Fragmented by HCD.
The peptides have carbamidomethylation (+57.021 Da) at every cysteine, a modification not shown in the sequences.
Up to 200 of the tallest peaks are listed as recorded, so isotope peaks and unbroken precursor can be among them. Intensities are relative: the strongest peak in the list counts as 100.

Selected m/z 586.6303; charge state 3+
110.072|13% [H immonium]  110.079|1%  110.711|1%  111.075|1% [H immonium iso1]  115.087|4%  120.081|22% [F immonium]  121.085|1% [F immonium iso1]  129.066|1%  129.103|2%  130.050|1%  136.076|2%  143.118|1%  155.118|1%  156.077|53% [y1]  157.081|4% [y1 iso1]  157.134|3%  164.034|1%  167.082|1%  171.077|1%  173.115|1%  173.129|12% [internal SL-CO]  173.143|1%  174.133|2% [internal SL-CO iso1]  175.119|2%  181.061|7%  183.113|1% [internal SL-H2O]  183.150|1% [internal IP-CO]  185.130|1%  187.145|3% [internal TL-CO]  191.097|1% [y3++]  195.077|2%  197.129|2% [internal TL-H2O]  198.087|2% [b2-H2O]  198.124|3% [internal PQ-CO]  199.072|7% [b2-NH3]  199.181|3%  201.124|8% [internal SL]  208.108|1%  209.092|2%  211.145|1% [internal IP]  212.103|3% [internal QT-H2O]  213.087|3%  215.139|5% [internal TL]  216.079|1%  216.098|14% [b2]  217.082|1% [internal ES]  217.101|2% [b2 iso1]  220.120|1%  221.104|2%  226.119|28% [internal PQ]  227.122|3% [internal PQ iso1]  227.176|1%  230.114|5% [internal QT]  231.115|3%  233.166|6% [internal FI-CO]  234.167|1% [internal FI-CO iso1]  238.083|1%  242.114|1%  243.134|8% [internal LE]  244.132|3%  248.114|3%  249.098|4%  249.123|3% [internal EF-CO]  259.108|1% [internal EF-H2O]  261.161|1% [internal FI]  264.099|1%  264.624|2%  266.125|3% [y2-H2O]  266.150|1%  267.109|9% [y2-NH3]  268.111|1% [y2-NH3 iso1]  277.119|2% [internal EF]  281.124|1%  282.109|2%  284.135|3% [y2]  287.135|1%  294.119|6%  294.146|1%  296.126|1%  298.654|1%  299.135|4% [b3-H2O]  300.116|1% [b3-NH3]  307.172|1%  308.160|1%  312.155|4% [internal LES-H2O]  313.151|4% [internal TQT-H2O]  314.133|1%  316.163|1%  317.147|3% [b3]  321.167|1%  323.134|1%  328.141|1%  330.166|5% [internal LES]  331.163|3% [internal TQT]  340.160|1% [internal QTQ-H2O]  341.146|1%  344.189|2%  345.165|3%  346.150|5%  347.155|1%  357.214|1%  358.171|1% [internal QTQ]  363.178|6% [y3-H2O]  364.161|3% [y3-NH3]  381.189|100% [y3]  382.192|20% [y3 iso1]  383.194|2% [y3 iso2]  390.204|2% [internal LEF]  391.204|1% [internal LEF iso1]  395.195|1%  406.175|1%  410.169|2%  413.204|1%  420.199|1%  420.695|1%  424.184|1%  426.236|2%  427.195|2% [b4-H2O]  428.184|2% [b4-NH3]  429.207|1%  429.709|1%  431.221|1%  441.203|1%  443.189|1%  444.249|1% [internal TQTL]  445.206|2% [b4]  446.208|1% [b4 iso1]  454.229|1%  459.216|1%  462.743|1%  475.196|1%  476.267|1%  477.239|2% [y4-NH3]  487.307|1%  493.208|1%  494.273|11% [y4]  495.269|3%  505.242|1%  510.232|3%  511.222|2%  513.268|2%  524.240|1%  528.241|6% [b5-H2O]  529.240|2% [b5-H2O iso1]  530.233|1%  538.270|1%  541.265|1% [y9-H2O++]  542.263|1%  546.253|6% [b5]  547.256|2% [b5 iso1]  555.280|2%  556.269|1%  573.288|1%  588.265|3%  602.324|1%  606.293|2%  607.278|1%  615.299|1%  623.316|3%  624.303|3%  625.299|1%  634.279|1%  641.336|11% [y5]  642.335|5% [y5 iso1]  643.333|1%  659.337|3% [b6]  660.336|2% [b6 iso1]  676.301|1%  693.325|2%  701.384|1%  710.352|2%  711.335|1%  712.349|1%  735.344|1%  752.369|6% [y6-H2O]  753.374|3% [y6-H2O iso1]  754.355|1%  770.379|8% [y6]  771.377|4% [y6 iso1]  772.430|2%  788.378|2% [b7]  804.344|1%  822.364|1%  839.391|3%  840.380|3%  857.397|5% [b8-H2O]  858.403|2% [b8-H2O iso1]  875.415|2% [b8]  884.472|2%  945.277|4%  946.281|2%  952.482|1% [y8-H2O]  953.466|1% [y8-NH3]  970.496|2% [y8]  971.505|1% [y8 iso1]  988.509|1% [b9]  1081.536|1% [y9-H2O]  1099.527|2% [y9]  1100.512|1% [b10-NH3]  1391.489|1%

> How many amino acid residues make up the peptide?
It contains 15 residues.

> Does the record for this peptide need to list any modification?
Nope.

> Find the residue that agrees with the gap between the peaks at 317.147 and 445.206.
Gap of 128.059 observed, consistent with residue mass 128.059 for glutamine (Q).

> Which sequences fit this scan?
  SQTQTLESLEFIPQH 0.99

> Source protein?
Alsin (ALS2, Q96Q42), residues 1342 to 1356.